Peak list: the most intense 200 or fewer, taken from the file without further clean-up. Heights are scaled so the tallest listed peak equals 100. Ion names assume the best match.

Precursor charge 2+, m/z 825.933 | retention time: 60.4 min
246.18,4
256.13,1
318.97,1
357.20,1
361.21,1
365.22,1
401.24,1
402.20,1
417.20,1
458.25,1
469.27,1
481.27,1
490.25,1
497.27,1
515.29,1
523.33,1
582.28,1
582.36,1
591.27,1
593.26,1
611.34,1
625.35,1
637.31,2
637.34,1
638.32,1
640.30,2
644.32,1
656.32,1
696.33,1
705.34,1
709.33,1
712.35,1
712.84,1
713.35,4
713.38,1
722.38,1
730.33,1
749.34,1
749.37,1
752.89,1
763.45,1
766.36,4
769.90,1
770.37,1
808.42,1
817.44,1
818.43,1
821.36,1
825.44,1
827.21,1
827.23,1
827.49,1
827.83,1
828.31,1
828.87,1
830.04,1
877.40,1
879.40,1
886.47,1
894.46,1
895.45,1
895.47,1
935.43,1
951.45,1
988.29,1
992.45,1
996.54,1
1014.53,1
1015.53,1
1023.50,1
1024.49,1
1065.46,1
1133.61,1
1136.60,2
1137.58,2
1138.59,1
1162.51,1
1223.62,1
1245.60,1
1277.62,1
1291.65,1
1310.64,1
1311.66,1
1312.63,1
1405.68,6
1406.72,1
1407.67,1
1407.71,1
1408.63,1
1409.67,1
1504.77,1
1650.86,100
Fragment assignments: 246.18 (y2 +VK), 361.21 (y3 +D), 490.25 (y4 +E), 637.31 (y5 +F), 766.36 (y6 +E), 894.46 (y7 +K), 1023.50 (y8 +E), 1136.60 (y9 +I), 1223.62 (y10 +S), 1310.64 (y11 +S), 712.84 (y12^2+ +N), 515.29 (b5), 1014.53 (b9), 1405.68 (b12 +FED), 1504.77 (b13 +V), 752.89 (b13^2+), 749.34 (y6-NH3), 1407.67 (y12-NH3), 497.27 (b5-H2O), 611.34 (b6-NH3), 996.54 (b9-H2O), 1650.86 (precursor), 638.32 (y5 iso1)
Possible identities:
1) LLNSSIEKEFEDVK, 90%
PTMs: none | Elemental formula: C73H119N17O26 | Backbone bonds with an ion: 12 of 13 | Protein: Universal stress protein UspA (BKM63_15945, A0A1J7C3V9) | Protein's organism: Flavobacterium johnsoniae | Observed mass: 1649.851 Da | Termini: one end was not made by the enzyme | Residues the ladder does not order: none

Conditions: Species sampled: Flavobacterium johnsoniae. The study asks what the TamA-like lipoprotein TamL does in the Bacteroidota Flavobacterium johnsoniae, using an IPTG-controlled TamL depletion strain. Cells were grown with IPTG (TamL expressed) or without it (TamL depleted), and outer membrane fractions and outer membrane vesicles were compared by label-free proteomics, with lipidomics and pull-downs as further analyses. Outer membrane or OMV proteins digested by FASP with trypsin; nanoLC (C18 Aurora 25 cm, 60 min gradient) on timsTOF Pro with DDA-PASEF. Recorded for this sample: medium: CYE medium. Protein cleavage by trypsin. The measurements were made on timsTOF Pro.